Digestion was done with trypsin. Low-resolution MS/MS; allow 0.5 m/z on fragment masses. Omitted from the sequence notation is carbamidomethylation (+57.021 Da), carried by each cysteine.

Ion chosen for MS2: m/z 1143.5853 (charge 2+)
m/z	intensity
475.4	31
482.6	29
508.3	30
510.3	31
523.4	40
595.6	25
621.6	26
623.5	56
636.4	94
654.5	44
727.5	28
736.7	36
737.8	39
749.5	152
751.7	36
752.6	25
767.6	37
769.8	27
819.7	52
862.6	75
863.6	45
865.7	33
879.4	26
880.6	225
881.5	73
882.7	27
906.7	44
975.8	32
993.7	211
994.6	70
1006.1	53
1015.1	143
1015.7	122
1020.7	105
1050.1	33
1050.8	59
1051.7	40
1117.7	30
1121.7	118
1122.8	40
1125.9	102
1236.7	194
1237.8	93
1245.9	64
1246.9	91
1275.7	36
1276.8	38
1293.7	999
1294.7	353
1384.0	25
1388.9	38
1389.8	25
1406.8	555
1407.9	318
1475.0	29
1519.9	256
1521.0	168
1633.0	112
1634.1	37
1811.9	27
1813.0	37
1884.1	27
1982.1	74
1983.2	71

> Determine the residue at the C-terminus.
It is lysine (K).

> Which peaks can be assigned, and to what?
mz,ion
475.4,y5
819.7,y8
906.7,y9
1020.7,y10
1121.7,y11
1236.7,y12
1293.7,y13
1406.8,y14
1519.9,y15
1633.0,y16
1015.1,y20 2+
654.5,b6
767.6,b7
880.6,b8
993.7,b9
1050.8,b10
1811.9,b17
1982.1,b19
1275.7,y13-H2O
1388.9,y14-H2O
523.4,b5-H2O
636.4,b6-H2O
749.5,b7-H2O
862.6,b8-H2O
975.8,b9-H2O
881.5,b8 13C
994.6,b9 13C
1051.7,b10 13C
1122.8,y11 13C
1237.8,y12 13C
1294.7,y13 13C
1407.9,y14 13C
1521.0,y15 13C
1634.1,y16 13C
1813.0,b17 13C
1983.2,b19 13C

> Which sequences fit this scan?
EQPDALLILGDTNSCLAAVSAK (confidence 99%)